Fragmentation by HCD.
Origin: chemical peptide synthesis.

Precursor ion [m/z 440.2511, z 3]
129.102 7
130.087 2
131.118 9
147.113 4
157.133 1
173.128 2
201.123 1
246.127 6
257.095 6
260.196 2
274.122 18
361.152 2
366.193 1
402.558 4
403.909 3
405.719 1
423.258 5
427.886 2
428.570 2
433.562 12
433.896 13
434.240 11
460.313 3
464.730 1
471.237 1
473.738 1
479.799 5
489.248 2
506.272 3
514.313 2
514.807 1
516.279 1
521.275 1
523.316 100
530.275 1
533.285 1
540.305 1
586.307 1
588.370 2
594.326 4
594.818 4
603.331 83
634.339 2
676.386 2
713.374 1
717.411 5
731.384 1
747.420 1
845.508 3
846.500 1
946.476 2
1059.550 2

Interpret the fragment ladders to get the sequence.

The 3+ precursor at m/z 440.2511 corresponds to a neutral mass of 1317.731 Da.

We read the y series from the C-terminus, starting from water plus a proton (19.018):
y1 147.113: +128.095 = K
y2 260.196: +113.083 = L/I
y4 460.313: +200.117 = a gap that fits L/I + S, or T + V (order open)
y5 588.370: +128.057 = Q
y6 717.411: +129.041 = E
y7 845.508: +128.097 = K
Spacing between the final y ion and MH+: 473.23 = unidentified residues

b ladder (N-terminus first), start = proton (1.007):
b2 274.122: +273.115 = a gap that fits C(+57.02) + L/I, or S + W (order open)
b3 361.152: +87.030 = S
b? 731.384: +370.232 = unidentified residues
b? 946.476: +215.092 = a gap that fits N + T, or Q + S (order open)
b? 1059.550: +113.074 = L/I
Last b ion to whole peptide (MH+, less water): 241.18 = a gap that fits K + L/I (order open)

The complement of y 845.508 lies 113.09 from b 361.152: L/I
The complement of y 460.313 lies 87.04 from b 946.476: S

The steps fix <273.115>SLKEQSLLK, where a mass stands for residues that they leave open. I and L are not distinguished.

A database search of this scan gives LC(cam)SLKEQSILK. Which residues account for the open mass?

273.115 Da is LC(cam), whose residues add up to 273.115.
Its calculated mass is 1317.733 Da, and the precursor gives 1317.731.

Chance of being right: 99%
Interpreted peaks: 129.102 y1-H2O; 130.087 y1-NH3; 147.113 y1; 173.128 internal SL-CO; 201.123 internal SL; 246.127 a2; 260.196 y2; 274.122 b2; 361.152 b3; 366.193 b6++; 402.558 y10+++; 423.258 y7++; 434.240 p-H2O+++; 460.313 y4; 464.730 b8-H2O++; 473.738 b8++; 479.799 y8++; 489.248 internal C(cam)SLK; 514.313 y9-H2O++; 514.807 y9-NH3++; 521.275 b9-H2O++; 523.316 y9++; 530.275 b9++; 588.370 y5; 594.326 y10-H2O++; 594.818 y10-NH3++; 603.331 y10++; 713.374 b6-H2O; 717.411 y6; 731.384 b6; 845.508 y7; 946.476 b8; 1059.550 b9